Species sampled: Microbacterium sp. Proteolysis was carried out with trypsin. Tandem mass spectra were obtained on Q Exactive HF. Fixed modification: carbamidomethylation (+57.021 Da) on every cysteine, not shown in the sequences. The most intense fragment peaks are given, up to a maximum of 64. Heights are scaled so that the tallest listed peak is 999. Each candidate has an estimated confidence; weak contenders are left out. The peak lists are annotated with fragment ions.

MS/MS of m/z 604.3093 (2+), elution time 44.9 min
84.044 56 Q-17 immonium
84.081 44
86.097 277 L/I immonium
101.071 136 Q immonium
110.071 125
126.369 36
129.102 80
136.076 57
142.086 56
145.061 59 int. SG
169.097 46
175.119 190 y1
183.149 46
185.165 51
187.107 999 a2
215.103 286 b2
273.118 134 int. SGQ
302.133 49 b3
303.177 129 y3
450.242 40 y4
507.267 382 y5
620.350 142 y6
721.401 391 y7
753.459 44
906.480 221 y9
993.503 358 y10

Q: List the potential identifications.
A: DVSGQTIGFGAR (confidence 99%)

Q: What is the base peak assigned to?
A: Identity of m/z 187.107: a2 - the first 2 residues (DV), charge 1+, minus CO.

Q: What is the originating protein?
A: DNA primase (dnaG, A0ACD4BBE6, Microbacterium maritypicum), residues 207 to 218.

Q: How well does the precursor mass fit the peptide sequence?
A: The error is +3.9 ppm, given a calculated m/z of 604.3069.